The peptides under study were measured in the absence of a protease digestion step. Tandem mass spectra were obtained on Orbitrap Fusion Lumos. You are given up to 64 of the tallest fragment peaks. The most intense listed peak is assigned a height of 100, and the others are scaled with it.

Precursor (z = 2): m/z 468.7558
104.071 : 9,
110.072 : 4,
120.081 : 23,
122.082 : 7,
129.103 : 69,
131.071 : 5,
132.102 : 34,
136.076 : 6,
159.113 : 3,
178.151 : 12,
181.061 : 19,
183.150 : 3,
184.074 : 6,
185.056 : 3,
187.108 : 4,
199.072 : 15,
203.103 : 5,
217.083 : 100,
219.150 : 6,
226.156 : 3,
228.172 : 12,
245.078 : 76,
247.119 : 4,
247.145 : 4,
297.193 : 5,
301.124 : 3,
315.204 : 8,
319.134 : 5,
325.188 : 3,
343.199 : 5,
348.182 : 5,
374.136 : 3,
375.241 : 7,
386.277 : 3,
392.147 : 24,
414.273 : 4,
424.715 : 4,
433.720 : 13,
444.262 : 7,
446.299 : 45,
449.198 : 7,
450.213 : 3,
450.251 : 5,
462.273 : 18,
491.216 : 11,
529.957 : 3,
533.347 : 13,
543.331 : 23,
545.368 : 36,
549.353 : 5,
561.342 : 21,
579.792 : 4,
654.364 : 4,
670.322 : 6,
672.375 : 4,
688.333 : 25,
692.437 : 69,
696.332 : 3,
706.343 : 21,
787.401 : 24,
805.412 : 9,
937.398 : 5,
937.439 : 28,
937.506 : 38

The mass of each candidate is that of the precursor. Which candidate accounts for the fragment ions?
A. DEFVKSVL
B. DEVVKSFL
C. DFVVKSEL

DEFVKSVL (A). Matching b and y ions: 9 for A, 4 for B and 3 for C.

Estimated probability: 99%
Marked peaks:
mz,ion
120.081,Imm-F
132.102,y1
159.113,int SV-28
187.108,int SV
217.083,a2
219.150,int FV-28
228.172,int VK
245.078,b2
247.145,int FV
297.193,int VKS-18
315.204,int VKS
374.136,b3-18
375.241,int FVK
392.147,b3
414.273,int VKSV
446.299,y4
462.273,int FVKS
491.216,b4
545.368,y5
688.333,b6-18
692.437,y6
706.343,b6
787.401,b7-18
805.412,b7